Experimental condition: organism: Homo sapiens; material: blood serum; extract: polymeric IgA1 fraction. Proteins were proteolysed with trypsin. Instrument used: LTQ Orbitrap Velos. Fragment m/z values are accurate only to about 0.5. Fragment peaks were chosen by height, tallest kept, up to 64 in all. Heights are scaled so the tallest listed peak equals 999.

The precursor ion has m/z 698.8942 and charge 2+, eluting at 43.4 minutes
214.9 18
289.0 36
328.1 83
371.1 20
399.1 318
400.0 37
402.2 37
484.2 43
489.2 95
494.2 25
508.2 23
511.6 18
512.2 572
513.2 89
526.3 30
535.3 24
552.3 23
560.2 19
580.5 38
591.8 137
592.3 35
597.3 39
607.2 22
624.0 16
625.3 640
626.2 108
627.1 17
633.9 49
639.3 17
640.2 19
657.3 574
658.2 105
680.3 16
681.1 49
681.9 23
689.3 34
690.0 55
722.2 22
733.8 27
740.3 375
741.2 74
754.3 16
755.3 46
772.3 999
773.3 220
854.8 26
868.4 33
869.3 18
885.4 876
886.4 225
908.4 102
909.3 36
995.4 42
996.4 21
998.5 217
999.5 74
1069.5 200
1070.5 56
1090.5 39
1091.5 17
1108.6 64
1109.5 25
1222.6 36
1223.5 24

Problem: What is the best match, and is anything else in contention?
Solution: DVIAILDPASLNR
Estimated confidence: high

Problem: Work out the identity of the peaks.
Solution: 772.3: y7, 885.4: y8, 625.3: b6, 657.3: y6, 512.2: b5, 740.3: b7, 399.1: b4, 886.4: y8 M+1, 773.3: y7 M+1, 998.5: y9, 1069.5: y10, 591.8: y11++, 626.2: b6 M+1, 658.2: y6 M+1, 908.4: b9, 489.2: y4, 513.2: b5 M+1, 328.1: b3, 999.5: y9 M+1, 741.2: b7 M+1, 1108.6: b11, 1070.5: y10 M+1, 755.3: y7-NH3, 484.2: a5, 995.4: b10, 1090.5: b11-H2O, 597.3: a6, 400.0: b4 M+1, 402.2: y3, 1222.6: b12, 909.3: b9 M+1, 289.0: y2, 868.4: y8-NH3, 494.2: b5-H2O, 1109.5: b11 M+1, 1223.5: b12 M+1, 535.3: y10++, 607.2: b6-H2O, 996.4: b10 M+1, 371.1: a4, 560.2: y5, 869.3: y8-NH3 M+1, 639.3: y6-H2O, 754.3: y7-H2O

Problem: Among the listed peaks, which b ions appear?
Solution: b3, b4, b5, b6, b7, b9, b10, b11 and b12.

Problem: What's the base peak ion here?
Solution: Identity of m/z 772.3: y7 - the last 7 residues (DPASLNR), charge 1+.

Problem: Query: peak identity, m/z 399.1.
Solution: m/z 399.1 is identified as b4, representing the first 4 residues (DVIA), charge 1+.

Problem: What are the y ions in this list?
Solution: y2, y3, y4, y5, y6, y7, y8, y9, y10 and y11.